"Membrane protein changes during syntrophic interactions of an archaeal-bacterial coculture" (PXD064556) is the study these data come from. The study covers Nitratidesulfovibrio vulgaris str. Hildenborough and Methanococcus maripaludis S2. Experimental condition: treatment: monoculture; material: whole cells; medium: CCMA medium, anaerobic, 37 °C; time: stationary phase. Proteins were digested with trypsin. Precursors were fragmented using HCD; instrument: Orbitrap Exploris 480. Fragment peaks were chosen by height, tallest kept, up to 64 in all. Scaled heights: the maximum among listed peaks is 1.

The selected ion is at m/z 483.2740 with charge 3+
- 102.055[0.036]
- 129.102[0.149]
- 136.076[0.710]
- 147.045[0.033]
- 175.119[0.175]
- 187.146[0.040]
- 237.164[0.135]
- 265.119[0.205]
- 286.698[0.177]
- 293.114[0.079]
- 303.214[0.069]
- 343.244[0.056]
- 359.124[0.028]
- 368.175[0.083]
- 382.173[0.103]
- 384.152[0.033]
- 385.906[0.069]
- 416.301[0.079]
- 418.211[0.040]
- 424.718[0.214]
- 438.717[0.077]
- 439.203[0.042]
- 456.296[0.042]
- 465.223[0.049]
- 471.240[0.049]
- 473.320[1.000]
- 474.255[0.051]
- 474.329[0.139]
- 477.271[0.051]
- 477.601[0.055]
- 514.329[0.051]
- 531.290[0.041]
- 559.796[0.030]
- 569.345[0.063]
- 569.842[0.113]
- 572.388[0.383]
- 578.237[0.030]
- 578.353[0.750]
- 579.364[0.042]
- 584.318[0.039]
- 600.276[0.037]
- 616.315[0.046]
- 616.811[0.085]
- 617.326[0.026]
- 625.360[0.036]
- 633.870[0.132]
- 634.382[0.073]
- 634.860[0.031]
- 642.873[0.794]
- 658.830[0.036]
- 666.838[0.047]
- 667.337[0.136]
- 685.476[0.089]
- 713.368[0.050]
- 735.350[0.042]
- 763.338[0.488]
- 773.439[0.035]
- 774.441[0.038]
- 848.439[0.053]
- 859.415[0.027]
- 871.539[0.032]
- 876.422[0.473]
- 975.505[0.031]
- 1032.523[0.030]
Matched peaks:
175.12: y1+ +R
303.21: y2+ +K
416.30: y3+ +L
473.32: y4+ +G
237.16: y4++
572.39: y5+ +V
286.70: y5++
685.48: y6+ +L
343.24: y6++
871.54: y8+ +GE
578.35: y10++ +QR
385.91: y10+++
642.87: y11++ +E
293.11: b2+ +YE
763.34: b6+
382.17: b6++
876.42: b7+ +L
438.72: b7++
456.30: y4-NH3+
569.35: y10-H2O++
569.84: y10-NH3++
633.87: y11-H2O++
265.12: a2+
477.27: parent-H2O+++
477.60: parent-NH3+++
102.06: E immonium
136.08: Y immonium
Shortlist:
#1 YEQRGELVGLKR | 0.99
Theoretical neutral mass: 1446.7943 Da; Precursor error: +4.0 ppm; Matched intensity: 76%; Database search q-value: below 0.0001; Protein's organism: Methanococcus maripaludis; Precursor neutral mass: 1446.800 Da; Order not shown by the fragments: Q3-R4, G5-E6